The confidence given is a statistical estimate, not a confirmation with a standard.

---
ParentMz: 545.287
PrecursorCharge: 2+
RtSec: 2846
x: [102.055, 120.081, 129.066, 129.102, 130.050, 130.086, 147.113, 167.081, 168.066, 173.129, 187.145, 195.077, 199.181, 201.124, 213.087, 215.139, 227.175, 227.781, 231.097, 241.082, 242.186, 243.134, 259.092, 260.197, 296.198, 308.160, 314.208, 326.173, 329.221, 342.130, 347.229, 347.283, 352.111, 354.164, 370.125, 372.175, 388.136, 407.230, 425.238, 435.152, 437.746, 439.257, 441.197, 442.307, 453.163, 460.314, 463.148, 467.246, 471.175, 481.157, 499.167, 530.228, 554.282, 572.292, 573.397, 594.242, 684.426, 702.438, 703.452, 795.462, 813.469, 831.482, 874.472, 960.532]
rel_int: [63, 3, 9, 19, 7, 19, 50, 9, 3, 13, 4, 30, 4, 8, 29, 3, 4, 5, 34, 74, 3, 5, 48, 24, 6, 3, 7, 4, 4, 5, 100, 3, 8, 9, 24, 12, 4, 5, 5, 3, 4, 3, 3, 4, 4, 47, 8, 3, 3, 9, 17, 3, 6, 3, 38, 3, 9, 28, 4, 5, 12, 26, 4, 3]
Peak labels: 347.229 = y3 | 241.082 = b2-H2O | 102.055 = a1 | 147.113 = y1 | 259.092 = b2 | 460.314 = y4 | 573.397 = y5 | 231.097 = a2 | 702.438 = y6 | 831.482 = y7 | 370.125 = b3-H2O | 260.197 = y2 | 130.086 = y1-NH3 | 129.102 = y1-H2O | 499.167 = b4-H2O | 173.129 = int. IS-CO | 372.175 = int. EEL | 813.469 = y7-H2O | 684.426 = y6-H2O | 354.164 = int. EEL-H2O | 201.124 = int. IS | 314.208 = int. LIS | 296.198 = int. LIS-H2O | 243.134 = int. EL | 227.175 = int. LI | 388.136 = b3 | 442.307 = y4-H2O | 329.221 = y3-H2O | 199.181 = int. LI-CO | 215.139 = int. EL-CO | 242.186 = y2-H2O | 960.532 = y8
Proposed peptides:
#1 EEEELISLK 0.99
Molecular formula: C47H80N10O19 | Explained intensity: 78% | Taxon: Mus musculus | Residues the ladder does not order: none

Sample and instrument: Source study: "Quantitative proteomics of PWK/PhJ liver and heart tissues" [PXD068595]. Source organism: Mus musculus. Tissue powder lysed in guanidine hydrochloride, reduced, alkylated, trypsin digested, SPE desalted; nanoLC on 50 cm C18 column, Orbitrap Exploris 480, BoxCar DDA acquisition for individual samples; high-pH fractionated pooled library acquired by DDA. The sample: strain: PWK/PhJ; material: heart. The proteins underwent trypsin digestion. Spectra from Orbitrap Exploris 480, fragmentation method HCD.